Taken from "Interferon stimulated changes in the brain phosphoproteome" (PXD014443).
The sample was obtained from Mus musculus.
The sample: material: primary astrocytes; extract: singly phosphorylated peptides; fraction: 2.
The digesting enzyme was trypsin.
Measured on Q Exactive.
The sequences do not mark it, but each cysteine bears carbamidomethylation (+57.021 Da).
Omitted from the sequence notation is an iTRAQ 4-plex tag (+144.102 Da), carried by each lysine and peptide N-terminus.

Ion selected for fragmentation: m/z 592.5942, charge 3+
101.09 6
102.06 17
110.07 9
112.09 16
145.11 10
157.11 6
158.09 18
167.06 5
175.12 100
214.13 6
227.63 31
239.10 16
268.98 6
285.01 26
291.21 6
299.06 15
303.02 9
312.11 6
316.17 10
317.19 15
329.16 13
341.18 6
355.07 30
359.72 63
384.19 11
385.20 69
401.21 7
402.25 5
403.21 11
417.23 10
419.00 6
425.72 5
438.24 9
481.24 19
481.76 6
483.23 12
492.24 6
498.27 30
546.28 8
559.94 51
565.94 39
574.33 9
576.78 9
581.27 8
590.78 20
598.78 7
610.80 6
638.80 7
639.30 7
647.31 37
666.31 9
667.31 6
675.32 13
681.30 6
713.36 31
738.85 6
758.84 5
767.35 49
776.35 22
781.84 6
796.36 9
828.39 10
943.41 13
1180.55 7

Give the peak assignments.
y1+: 175.12
y3+: 401.21
y4+: 498.27
y6+: 713.36
y7+: 828.39
y8+: 943.41
y10++: 598.78
y11++: 647.31
b3+: 316.17
y1-H2O+: 157.11
y1-NH3+: 158.09
y3-NH3+: 384.19
y4-NH3+: 481.24
y11-NH3++: 638.80
y14-H3PO4++: 738.85
b4-H3PO4+: 385.20
b8-H3PO4++: 425.72
b9-H3PO4++: 483.23
b11-H3PO4+: 1180.55
b11-H3PO4++: 590.78
b12-H3PO4++: 639.30
p-H3PO4+++: 559.94
internal-PPRDD: 581.27
imm. E: 102.06
imm. R-NH3: 112.09
intact tag: 145.11

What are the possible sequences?
1. GGGS[Phospho]PPRDDSQPPER [0.90]